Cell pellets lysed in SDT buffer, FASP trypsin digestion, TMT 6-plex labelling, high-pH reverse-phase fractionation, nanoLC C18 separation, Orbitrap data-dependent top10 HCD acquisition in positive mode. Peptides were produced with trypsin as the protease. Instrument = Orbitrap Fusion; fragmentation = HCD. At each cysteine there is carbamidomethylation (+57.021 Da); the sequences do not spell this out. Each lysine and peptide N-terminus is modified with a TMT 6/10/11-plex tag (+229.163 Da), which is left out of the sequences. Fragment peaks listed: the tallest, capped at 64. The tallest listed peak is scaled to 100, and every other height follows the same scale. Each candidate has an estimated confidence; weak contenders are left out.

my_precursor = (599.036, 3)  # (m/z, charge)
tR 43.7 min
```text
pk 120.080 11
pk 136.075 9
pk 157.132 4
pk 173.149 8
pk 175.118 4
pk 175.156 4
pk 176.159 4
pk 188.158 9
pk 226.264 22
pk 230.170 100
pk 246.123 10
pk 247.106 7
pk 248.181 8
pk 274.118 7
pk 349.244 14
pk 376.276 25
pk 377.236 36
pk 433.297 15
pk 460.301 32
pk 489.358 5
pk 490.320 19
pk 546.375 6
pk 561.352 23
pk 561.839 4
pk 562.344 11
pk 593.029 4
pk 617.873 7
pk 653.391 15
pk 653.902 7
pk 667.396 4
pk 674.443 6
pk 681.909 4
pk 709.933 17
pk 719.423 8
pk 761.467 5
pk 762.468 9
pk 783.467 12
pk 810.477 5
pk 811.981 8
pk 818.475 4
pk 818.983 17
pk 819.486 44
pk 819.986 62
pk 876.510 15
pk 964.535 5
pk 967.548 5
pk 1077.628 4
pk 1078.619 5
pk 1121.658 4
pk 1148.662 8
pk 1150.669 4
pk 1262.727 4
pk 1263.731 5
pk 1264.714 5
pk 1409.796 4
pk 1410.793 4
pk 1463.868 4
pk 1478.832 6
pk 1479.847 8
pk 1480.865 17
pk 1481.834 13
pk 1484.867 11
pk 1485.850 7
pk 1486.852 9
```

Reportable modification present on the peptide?
No modification to report.

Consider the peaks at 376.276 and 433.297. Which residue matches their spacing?
Delta = 57.021; match: glycine (G) (residue mass 57.021).

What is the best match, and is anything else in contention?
{"FIALSDKEGK": 0.99}

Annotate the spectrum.
230.170 is whole tag; 377.236 is b1+; 460.301 is y4++; 376.276 is y1+; 561.352 is b3+; 490.320 is b2+; 709.933 is y9++; 433.297 is y2+; 876.510 is b6+; 653.391 is y8++; 349.244 is a1+; 120.080 is F immonium; 562.344 is y3+; 617.873 is y7++; 674.443 is b4+; 761.467 is b5+; 681.909 is b8++; 593.029 is parent-H2O+++; 1121.658 is y6+